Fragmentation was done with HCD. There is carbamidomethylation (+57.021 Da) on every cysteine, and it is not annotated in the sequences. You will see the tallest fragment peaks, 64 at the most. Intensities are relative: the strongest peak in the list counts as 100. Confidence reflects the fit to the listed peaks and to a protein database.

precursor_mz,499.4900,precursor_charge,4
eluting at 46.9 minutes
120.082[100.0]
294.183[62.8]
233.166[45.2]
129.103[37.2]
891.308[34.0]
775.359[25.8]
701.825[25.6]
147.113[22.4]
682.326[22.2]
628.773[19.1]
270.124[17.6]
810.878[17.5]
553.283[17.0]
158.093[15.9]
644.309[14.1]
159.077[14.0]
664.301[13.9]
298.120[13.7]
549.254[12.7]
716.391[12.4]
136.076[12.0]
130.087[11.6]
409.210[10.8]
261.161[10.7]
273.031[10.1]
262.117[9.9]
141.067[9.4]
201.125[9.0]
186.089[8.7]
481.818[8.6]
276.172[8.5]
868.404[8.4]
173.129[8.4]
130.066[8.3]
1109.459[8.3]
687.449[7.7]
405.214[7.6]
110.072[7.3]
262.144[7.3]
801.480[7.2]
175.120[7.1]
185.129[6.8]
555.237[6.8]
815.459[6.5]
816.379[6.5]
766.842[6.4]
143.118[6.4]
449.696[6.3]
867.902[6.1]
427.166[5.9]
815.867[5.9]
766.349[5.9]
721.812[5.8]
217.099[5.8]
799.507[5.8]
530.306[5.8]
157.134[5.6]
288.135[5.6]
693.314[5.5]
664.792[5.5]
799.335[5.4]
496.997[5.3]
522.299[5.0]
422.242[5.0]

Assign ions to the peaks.
y1	147.113
y2	294.183
y3	409.210
y4	522.299
y10^2	644.309
y11^2	701.825
y12^2	775.359
y13^2	810.878
y14^2	867.902
b2	261.161
y1-H2O	129.103
y1-NH3	130.087
y2-H2O	276.172
y11-NH3^2	693.314
y12-H2O^2	766.349
y12-NH3^2	766.842
a2	233.166
internal NA-CO	158.093
internal NA	186.089
imm. H	110.072
imm. F	120.082
y14^2 M+1	868.404

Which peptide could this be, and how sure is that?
{"LFNAFDENRDNHIDFK": "very high"}

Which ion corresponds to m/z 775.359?
The peak at m/z 775.359 is assigned to y12^2, which represents the last 12 residues (FDENRDNHIDFK), charge 2+.